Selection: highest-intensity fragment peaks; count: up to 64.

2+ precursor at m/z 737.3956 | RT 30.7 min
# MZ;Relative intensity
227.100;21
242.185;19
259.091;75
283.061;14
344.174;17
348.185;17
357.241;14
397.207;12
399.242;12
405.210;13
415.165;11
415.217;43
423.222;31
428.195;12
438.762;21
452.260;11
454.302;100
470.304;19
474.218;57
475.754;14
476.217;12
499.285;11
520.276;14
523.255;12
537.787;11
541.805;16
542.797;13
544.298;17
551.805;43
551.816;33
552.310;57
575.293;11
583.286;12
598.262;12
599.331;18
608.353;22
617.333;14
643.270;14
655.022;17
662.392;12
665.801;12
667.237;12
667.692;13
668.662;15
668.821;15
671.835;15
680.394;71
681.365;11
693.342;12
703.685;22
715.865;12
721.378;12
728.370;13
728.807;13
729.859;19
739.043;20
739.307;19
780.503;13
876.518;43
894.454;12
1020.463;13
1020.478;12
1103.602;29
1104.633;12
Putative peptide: EELPEPVPEPPKL
ID confidence: 0.99
Other contenders: -
PTMs: none
Calculated mass: 1472.7763 Da
Explained intensity: 44%
Bonds covered: 7 of 12
Organism: Cicer arietinum
Precursor neutral mass: 1472.777 Da
Order not fixed by the main ion series: P4-E5, P6-V7, P8-E9, P11-K12
Interpreted peaks:
y2-H2O 242.185
b2 259.091
a3 344.174
y3 357.241
internal PEPV 423.222
y8++ 438.762
y4 454.302
internal PEPVP 520.276
y10-H2O++ 542.797
y10++ 551.805
y10++ isotope 552.310
b5 598.262
y11++ 608.353
y6-H2O 662.392
b12++ 671.835
y6 680.394
y8 876.518
b9 1020.478

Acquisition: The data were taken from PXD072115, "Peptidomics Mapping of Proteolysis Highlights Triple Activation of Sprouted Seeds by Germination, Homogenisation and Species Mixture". Acquisition instrument: timsTOF Pro.